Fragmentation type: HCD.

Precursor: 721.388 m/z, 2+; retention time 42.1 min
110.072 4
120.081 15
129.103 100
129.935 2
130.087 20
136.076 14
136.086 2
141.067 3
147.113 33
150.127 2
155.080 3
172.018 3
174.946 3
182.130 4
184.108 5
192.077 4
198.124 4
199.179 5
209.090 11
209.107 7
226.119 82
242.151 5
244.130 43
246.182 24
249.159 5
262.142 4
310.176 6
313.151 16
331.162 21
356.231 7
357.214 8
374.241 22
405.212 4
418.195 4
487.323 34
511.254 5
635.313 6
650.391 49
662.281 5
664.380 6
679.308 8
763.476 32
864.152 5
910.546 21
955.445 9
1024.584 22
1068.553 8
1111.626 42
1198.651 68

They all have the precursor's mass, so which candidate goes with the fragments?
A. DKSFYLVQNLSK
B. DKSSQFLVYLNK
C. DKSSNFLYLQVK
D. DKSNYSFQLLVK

Final answer: C, DKSSNFLYLQVK.

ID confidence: very high
Fragment ions:
  120.081 imm(F)
  129.103 y1-H2O
  130.087 y1-NH3
  136.076 imm(Y)
  147.113 y1
  226.119 b2-H2O
  242.151 int(LQ)
  244.130 b2
  246.182 y2
  313.151 b3-H2O
  331.162 b3
  356.231 y3-H2O
  357.214 y3-NH3
  374.241 y3
  405.212 int(YLQ)
  418.195 b4
  487.323 y4
  650.391 y5
  662.281 b6-NH3
  679.308 b6
  763.476 y6
  910.546 y7
  955.445 b8
  1024.584 y8
  1068.553 b9
  1111.626 y9
  1198.651 y10